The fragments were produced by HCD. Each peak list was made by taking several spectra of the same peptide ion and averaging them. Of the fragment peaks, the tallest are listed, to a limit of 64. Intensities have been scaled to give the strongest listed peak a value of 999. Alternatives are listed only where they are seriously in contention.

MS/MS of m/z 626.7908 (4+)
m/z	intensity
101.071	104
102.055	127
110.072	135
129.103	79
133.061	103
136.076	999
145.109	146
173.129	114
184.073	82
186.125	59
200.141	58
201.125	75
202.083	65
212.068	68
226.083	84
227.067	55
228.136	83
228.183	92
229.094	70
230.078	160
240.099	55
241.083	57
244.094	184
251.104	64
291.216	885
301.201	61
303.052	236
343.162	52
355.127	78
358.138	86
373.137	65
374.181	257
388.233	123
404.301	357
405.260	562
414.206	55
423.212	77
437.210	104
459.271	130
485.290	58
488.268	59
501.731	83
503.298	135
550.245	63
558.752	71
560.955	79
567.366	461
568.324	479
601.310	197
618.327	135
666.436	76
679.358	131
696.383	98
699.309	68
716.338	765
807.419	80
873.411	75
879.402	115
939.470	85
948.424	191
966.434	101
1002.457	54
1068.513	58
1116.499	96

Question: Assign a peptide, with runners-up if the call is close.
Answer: [+144.1021]-DNINDYSLNDQEDQQYNK[+144.1021]
Certainty: secure

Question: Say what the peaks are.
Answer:
| m/z | ion |
|---|---|
| 101.07 | Q immonium |
| 102.06 | E immonium |
| 136.08 | Y immonium |
| 145.11 | intact tag |
| 173.13 | internal-SL-CO |
| 200.14 | internal-NI-CO |
| 201.13 | internal-SL |
| 202.08 | internal-ND-CO |
| 228.14 | internal-NI |
| 230.08 | internal-ND |
| 244.09 | internal-DQ |
| 251.10 | internal-YS |
| 291.22 | y1 |
| 343.16 | internal-IND |
| 355.13 | internal-DQE-H2O |
| 358.14 | internal-NDQ |
| 373.14 | internal-DQE |
| 374.18 | b2 |
| 388.23 | y2-NH3 |
| 405.26 | y2 |
| 459.27 | a3 |
| 568.32 | y3 |
| 601.31 | b4 |
| 679.36 | y4-NH3 |
| 696.38 | y4 |
| 699.31 | b5-NH3 |
| 716.34 | b5 |
| 807.42 | y5-NH3 |
| 879.40 | b6 |
| 939.47 | y6 |
| 948.42 | b7-H2O |
| 966.43 | b7 |
| 1068.51 | y7 |

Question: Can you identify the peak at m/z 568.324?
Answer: The peak at m/z 568.324 is assigned to y3, which represents the last 3 residues (YNK), charge 1+.

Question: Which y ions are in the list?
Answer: y1, y2, y3, y4, y6 and y7.

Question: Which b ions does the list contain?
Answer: b2, b4, b5, b6 and b7.